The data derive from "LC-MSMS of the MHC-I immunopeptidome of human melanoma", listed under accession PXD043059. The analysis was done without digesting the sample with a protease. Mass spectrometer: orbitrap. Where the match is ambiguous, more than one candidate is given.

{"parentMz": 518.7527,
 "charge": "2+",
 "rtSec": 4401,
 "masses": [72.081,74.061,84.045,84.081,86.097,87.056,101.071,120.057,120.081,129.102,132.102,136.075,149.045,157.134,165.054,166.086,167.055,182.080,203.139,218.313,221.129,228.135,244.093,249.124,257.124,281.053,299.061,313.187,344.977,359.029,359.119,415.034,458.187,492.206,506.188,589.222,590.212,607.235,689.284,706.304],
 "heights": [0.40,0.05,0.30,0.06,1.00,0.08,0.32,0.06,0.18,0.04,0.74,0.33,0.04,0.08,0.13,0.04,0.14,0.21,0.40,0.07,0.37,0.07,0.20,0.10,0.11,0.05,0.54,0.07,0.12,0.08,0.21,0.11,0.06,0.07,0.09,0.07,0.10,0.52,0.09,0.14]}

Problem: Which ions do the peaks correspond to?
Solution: 86.10 -> imm L/I, 132.10 -> y1, 607.24 -> b5, 203.14 -> y2, 72.08 -> imm V, 221.13 -> a2, 101.07 -> imm Q, 84.05 -> imm E-H2O, 359.12 -> int. NED, 244.09 -> int. NE, 120.08 -> imm F, 706.30 -> b6, 590.21 -> b5-NH3, 249.12 -> b2, 506.19 -> int. FNED, 87.06 -> imm N, 228.14 -> int. VQ, 313.19 -> y3-H2O, 492.21 -> b4, 589.22 -> b5-H2O, 458.19 -> int. NEDV, 74.06 -> a1

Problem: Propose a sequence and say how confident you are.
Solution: {"TFNEDVQAL": 0.99}

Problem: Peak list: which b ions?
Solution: b2, b4, b5 and b6.

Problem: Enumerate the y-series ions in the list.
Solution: y1 and y2.

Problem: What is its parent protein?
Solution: Probable ATP-dependent RNA helicase DDX56 (DDX56, Q9NY93), residues 199 to 207.